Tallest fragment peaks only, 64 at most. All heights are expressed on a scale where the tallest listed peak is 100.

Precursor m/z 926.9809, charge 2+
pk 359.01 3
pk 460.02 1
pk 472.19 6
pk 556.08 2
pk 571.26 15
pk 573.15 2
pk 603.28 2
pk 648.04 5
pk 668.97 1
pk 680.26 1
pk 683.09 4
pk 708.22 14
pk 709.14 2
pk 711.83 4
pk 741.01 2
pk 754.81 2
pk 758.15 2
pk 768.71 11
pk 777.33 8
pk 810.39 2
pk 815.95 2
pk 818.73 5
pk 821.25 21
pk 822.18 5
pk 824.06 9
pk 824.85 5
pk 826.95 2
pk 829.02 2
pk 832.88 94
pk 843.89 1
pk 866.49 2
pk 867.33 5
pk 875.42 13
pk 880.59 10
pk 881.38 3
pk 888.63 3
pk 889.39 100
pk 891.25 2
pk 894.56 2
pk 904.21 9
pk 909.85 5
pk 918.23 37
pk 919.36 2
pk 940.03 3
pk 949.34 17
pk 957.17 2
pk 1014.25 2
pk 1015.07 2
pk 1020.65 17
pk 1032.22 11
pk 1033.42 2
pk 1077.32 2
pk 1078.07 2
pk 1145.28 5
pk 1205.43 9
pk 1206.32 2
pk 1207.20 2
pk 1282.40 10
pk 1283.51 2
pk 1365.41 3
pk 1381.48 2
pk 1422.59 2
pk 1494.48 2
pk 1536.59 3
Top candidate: (+229.16)-EIVHIQAGQC(+57.02)GNQIG
Assignment confidence: low
Competing matches: (+229.16)-EIVHLQAGQC(+57.02)GNQIG, low
These differ only by I and L, which have the same mass.
Annotated peaks (best match): 359.01 -> b1; 472.19 -> b2; 571.26 -> b3; 603.28 -> b9^2+; 648.04 -> y6; 708.22 -> b4; 709.14 -> b4 iso1; 768.71 -> b12^2+; 821.25 -> b5; 822.18 -> b5 iso1; 832.88 -> b13^2+; 889.39 -> b14^2+; 904.21 -> y9; 918.23 -> parent-H2O^2+; 949.34 -> b6; 1014.25 -> y10-H2O; 1032.22 -> y10; 1145.28 -> y11; 1205.43 -> b9; 1206.32 -> b9 iso1; 1282.40 -> y12; 1283.51 -> y12 iso1; 1365.41 -> b10; 1422.59 -> b11; 1494.48 -> y14; 1536.59 -> b12

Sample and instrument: Sampled organism(s): Mus musculus. The protease used was trypsin. Fragmentation was carried out by CID. Expect fragment mass errors of up to 0.5 m/z.